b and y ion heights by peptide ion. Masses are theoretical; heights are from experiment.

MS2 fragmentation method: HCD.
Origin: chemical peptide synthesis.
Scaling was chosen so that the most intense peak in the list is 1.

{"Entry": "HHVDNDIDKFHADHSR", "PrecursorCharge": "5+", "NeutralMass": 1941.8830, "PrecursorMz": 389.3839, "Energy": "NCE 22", "mz_values": [138.066, 175.119, 187.600, 200.109, 245.114, 257.622, 262.151, 275.125, 290.472, 293.141, 302.135, 333.170, 359.649, 361.670, 371.513, 374.194, 399.210, 409.207, 435.204, 447.550, 473.704, 485.564, 489.220, 499.252, 514.237, 515.567, 523.906, 556.765, 585.274, 603.263, 613.307, 670.821, 718.290, 722.333, 831.374, 869.401, 946.401], "intensity_values": [0.08, 0.03, 0.02, 0.28, 0.81, 0.04, 0.27, 1.00, 0.28, 0.22, 0.26, 0.31, 0.87, 0.55, 0.41, 0.16, 0.44, 0.87, 0.55, 0.56, 0.08, 0.48, 0.24, 0.29, 0.21, 0.10, 0.56, 0.66, 0.31, 0.11, 0.27, 0.16, 0.45, 0.10, 0.03, 0.09, 0.04], "label": ["b2++", "y1", "b3++", "y3++", "b4++", "y4++", "y2", "b2", "y7+++", "y5++", "b5++", "y8+++", "b6++", "y6++", "y9+++", "b3", "y3", "y10+++", "y7++", "y11+++", "b8++", "y12+++", "b4", "y8++", "y4", "b13+++", "y13+++", "y9++", "y5", "b5", "y10++", "y11++", "b6", "y6", "b7", "y7", "b8"]}

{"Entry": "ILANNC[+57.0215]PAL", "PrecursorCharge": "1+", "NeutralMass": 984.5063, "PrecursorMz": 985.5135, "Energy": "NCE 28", "mz_values": [227.175, 298.213, 300.192, 412.255, 460.222, 526.298, 574.265, 686.329, 688.308, 759.345, 783.382, 854.419], "intensity_values": [0.11, 0.07, 0.87, 0.14, 0.82, 0.61, 0.15, 1.00, 0.12, 0.25, 0.10, 0.22], "label": ["b2", "b3", "y3", "b4", "y4", "b5", "y5", "b6", "y6", "y7", "b7", "b8"]}

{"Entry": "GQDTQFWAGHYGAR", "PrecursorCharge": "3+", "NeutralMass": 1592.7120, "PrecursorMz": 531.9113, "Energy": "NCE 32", "mz_values": [175.119, 186.087, 301.114, 302.154, 303.178, 330.664, 366.183, 402.162, 459.222, 466.241, 532.757, 596.786, 603.300, 647.310, 660.321, 704.823, 731.358, 917.438, 1064.506, 1192.565], "intensity_values": [0.16, 0.51, 0.11, 0.16, 0.28, 0.13, 0.29, 0.03, 0.38, 0.40, 0.44, 0.09, 0.22, 0.16, 0.69, 0.23, 1.00, 0.74, 0.45, 0.02], "label": ["y1", "b2", "b3", "y5++", "y3", "y6++", "y7++", "b4", "y8++", "y4", "y9++", "y10++", "y5", "y11++", "y6", "y12++", "y7", "y8", "y9", "y10"]}

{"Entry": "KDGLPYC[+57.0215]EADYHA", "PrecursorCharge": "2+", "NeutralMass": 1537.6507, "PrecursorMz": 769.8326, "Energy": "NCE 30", "mz_values": [227.114, 244.129, 390.177, 414.235, 505.204, 563.219, 576.241, 705.284, 865.315, 1028.378, 1034.461, 1125.431, 1149.488, 1295.536, 1312.551, 1410.563], "intensity_values": [0.52, 0.52, 0.41, 0.32, 0.10, 0.14, 0.10, 0.06, 0.14, 0.14, 0.05, 1.00, 0.36, 0.07, 0.17, 0.09], "label": ["y2", "b2", "y3", "b4", "y4", "y9++", "y5", "y6", "y7", "y8", "b9", "y9", "b10", "y11", "b11", "y12"]}

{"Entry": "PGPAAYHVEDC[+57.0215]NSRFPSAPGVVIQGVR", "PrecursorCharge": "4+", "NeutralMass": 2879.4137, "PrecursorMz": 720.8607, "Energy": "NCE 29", "mz_values": [155.081, 175.119, 286.679, 323.171, 331.209, 336.214, 347.669, 394.208, 397.203, 459.267, 461.725, 462.785, 519.238, 557.272, 572.352, 615.325, 652.960, 671.420, 694.331, 704.318, 770.488, 775.390, 793.399, 853.424, 909.454, 922.483, 924.562, 928.461, 943.418, 978.937, 1044.518, 1055.974, 1094.052, 1105.508, 1155.042], "intensity_values": [0.56, 0.28, 0.07, 0.08, 0.32, 0.08, 0.17, 0.14, 0.06, 0.79, 0.19, 0.73, 0.06, 0.19, 1.00, 0.07, 0.11, 0.76, 0.21, 0.31, 0.11, 0.17, 0.14, 0.15, 0.35, 0.21, 0.25, 0.53, 0.12, 0.65, 0.28, 0.38, 0.18, 0.30, 0.18], "label": ["b2", "y1", "y5++", "b4", "y3", "y6++", "b7++", "b5", "b8++", "y4", "b9++", "y9++", "b10++", "b6", "y5", "y17+++", "b18+++", "y6", "b7", "b20+++", "y7", "y21+++", "b8", "y23+++", "y25+++", "y17++", "y9", "y26+++", "b17++", "b18++", "y19++", "b20++", "y20++", "b21++", "b22++"]}

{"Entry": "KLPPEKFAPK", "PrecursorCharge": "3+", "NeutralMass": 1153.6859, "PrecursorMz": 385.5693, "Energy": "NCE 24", "mz_values": [147.113, 231.639, 242.186, 244.166, 295.687, 315.203, 339.239, 408.734, 436.292, 456.271, 457.261, 462.271, 504.797, 513.803, 565.334, 590.366, 693.429, 719.409, 816.461, 911.535, 913.514], "intensity_values": [0.04, 0.02, 0.05, 0.12, 0.04, 0.05, 0.02, 0.08, 0.02, 0.03, 1.00, 0.14, 0.03, 0.15, 0.04, 0.05, 0.01, 0.02, 0.12, 0.01, 0.01], "label": ["y1", "y4++", "b2", "y2", "y5++", "y3", "b3", "y7++", "b4", "b8++", "y8++", "y4", "b9++", "y9++", "b5", "y5", "b6", "y6", "y7", "b8", "y8"]}

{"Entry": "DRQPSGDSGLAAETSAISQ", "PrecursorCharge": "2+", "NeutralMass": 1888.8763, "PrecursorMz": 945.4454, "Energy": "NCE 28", "mz_values": [147.076, 234.108, 272.135, 347.193, 400.194, 418.230, 450.694, 497.247, 505.262, 507.236, 542.755, 578.273, 584.279, 606.309, 641.300, 642.794, 693.318, 735.352, 736.834, 756.327, 772.353, 806.389, 828.895, 843.359, 872.411, 877.426, 900.381, 1013.465, 1084.502, 1155.539, 1284.582, 1385.629, 1472.661, 1490.697, 1543.698, 1656.782], "intensity_values": [0.29, 1.00, 0.06, 0.18, 0.15, 0.05, 0.01, 0.01, 0.05, 0.08, 0.23, 0.30, 0.07, 0.05, 0.04, 0.45, 0.26, 0.03, 0.08, 0.22, 0.15, 0.02, 0.08, 0.07, 0.07, 0.02, 0.05, 0.29, 0.32, 0.27, 0.21, 0.06, 0.03, 0.01, 0.05, 0.01], "label": ["y1", "y2", "b2", "y3", "b3", "y4", "b9++", "b4", "y5", "b10++", "b11++", "b12++", "b5", "y6", "b6", "b13++", "b14++", "y7", "b15++", "b7", "b16++", "y8", "b17++", "b8", "b18++", "y9", "b9", "b10", "b11", "b12", "b13", "b14", "b15", "y16", "b16", "b17"]}

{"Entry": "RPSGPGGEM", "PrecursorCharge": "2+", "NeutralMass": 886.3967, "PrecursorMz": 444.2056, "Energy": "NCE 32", "mz_values": [150.058, 254.161, 276.648, 305.159, 341.193, 398.215, 495.267, 552.289, 609.310, 738.353], "intensity_values": [1.00, 0.19, 0.05, 0.12, 0.06, 0.33, 0.06, 0.33, 0.85, 0.97], "label": ["y1", "b2", "b6++", "b7++", "b3", "b4", "b5", "b6", "b7", "b8"]}

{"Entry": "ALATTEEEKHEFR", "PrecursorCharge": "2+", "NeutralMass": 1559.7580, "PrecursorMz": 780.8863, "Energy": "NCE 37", "mz_values": [175.119, 185.128, 256.166, 322.187, 451.230, 588.289, 716.384, 845.426, 974.469, 1103.512, 1204.559, 1305.607, 1376.644], "intensity_values": [0.29, 1.00, 0.30, 0.60, 0.22, 0.63, 0.97, 0.30, 0.39, 0.42, 0.57, 0.46, 0.53], "label": ["y1", "b2", "b3", "y2", "y3", "y4", "y5", "y6", "y7", "y8", "y9", "y10", "y11"]}

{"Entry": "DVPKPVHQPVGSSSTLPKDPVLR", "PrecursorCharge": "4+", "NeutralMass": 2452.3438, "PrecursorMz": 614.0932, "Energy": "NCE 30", "mz_values": [175.119, 215.103, 312.155, 387.219, 412.753, 451.248, 469.295, 484.324, 518.295, 549.309, 599.351, 606.667, 606.851, 650.367, 657.350, 672.041, 678.878, 714.739, 728.412, 747.090, 773.430, 776.938, 824.499, 840.968, 901.489, 909.497, 937.583, 985.521, 1007.558], "intensity_values": [0.08, 0.14, 0.01, 0.09, 0.33, 0.33, 0.02, 0.42, 0.23, 0.06, 0.12, 0.09, 0.04, 0.05, 0.02, 0.57, 0.29, 0.12, 0.14, 0.48, 0.14, 1.00, 0.44, 0.02, 0.07, 0.05, 0.02, 0.02, 0.08], "label": ["y1", "b2", "b3", "b7++", "y7++", "b8++", "y8++", "y4", "y15+++", "b10++", "y5", "y17+++", "y11++", "y12++", "b19+++", "y19+++", "y13++", "y20+++", "y14++", "y21+++", "b7", "y15++", "y7", "y16++", "b8", "y17++", "y8", "b19++", "y19++"]}